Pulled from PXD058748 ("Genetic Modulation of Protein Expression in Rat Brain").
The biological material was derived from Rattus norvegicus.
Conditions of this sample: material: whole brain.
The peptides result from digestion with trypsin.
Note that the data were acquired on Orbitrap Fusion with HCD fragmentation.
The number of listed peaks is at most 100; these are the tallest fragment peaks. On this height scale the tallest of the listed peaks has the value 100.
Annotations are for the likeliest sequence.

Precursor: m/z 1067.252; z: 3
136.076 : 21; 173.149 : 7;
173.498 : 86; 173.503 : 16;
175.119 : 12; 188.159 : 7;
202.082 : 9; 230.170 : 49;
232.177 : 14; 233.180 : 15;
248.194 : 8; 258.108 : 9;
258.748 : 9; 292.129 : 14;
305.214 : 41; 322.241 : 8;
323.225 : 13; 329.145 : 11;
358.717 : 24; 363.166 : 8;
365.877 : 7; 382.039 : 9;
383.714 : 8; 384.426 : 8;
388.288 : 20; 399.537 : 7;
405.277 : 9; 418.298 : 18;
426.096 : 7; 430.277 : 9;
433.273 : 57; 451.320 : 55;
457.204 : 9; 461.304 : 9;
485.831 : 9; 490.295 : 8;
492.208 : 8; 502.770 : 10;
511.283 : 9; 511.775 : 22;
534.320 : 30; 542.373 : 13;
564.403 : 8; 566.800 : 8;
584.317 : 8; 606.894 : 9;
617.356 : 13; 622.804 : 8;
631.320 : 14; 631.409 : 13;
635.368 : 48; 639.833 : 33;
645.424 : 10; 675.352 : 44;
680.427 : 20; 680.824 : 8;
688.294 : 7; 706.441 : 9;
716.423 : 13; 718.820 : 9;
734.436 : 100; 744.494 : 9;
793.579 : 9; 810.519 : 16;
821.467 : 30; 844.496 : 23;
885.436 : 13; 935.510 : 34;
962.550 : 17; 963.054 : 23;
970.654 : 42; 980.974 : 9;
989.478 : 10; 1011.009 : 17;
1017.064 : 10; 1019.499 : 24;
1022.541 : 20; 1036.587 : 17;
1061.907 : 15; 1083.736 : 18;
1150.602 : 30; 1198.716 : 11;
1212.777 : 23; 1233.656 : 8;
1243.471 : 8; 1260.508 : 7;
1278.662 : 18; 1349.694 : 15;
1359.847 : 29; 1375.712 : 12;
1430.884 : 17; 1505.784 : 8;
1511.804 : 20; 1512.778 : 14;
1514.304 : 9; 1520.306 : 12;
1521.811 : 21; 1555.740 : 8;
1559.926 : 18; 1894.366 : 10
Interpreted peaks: 451.32 = y_1; 970.65 = y_3; 485.83 = y_3²⁺; 1083.74 = y_4; 542.37 = y_4²⁺; 1212.78 = y_5; 606.89 = y_5²⁺; 1359.85 = y_6; 680.43 = y_6²⁺; 1430.88 = y_7; 1559.93 = y_8; 844.50 = y_9²⁺; 1233.66 = y_16²⁺; 433.27 = b_1; 534.32 = b_2; 635.37 = b_3; 734.44 = b_4; 821.47 = b_5; 935.51 = b_6; 1022.54 = b_7; 1150.60 = b_8; 1278.66 = b_9; 1349.69 = b_10; 1017.06 = y_12-NH3²⁺; 617.36 = b_3-H2O; 716.42 = b_4-H2O; 405.28 = a_1; 706.44 = a_4; 202.08 = SN internal; 258.11 = QE internal; 292.13 = YQ internal; 329.15 = QEA internal; 363.17 = QAY internal; 492.21 = AYQE internal; 136.08 = imm(Y); 305.21 = intact tag
ID: (+304.21)-QTTVSNSQQAYQEAFEISK(+304.21)K(+304.21) (99%)
Mods: a TMTpro tag on the N-terminus, a TMTpro tag on K19 and a TMTpro tag on K20; Elemental formula: C122[13C]21H230N30[15N]6O45; Share of listed intensity explained: 48%; Cleavages seen: 18 of 19; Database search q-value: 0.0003; Precursor neutral mass: 3198.734 Da; Order not fixed by the main ion series: S18-K19